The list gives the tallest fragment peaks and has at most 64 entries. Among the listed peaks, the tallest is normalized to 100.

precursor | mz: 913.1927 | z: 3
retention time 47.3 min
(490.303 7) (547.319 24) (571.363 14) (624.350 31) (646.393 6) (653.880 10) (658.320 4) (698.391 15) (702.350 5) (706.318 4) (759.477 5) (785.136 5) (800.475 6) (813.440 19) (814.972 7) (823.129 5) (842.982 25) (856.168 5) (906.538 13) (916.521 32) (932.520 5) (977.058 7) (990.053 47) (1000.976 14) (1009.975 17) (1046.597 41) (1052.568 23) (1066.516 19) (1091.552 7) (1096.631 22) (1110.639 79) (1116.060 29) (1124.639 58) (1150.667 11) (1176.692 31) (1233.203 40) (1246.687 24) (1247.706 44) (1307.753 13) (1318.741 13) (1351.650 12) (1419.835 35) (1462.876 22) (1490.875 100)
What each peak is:
ion	m/z
y4	490.303
y5	547.319
y11²⁺	624.350
y6	646.393
b13²⁺	653.880
y7	759.477
b17²⁺	842.982
y8	906.538
b18²⁺	916.521
b19²⁺	990.053
b20²⁺	1046.597
y10	1110.639
b22²⁺	1124.639
b11	1150.667
y22²⁺	1176.692
b24²⁺	1246.687
y11	1247.706
y12	1318.741
b14	1419.835
a15	1462.876
b15	1490.875
Possible sequences:
* TAVNPLLRGVEVGLAHGFFLVGPFVK | 0.99
Formula: C131H205N33O31
Theoretical neutral mass: 2736.5479 Da
Matched intensity: 69%
Cleavages seen: 13 of 25
Source protein: Photosystem I reaction center subunit XI, chloroplastic (PSAL, Q9SUI4)
Residues: 96-121
Protein's organism: Arabidopsis thaliana
Order not shown by the fragments: T1-N4, P5-E11, V12-G13, P23-F24, V25-K26

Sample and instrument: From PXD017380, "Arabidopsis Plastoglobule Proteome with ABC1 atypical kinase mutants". Sample species: Arabidopsis thaliana. Sample conditions: strain: Col-0; time: 2.5 weeks growth; medium: soil, 16 hour photoperiod. Cleavage enzyme: trypsin. MS/MS acquired on Q Exactive.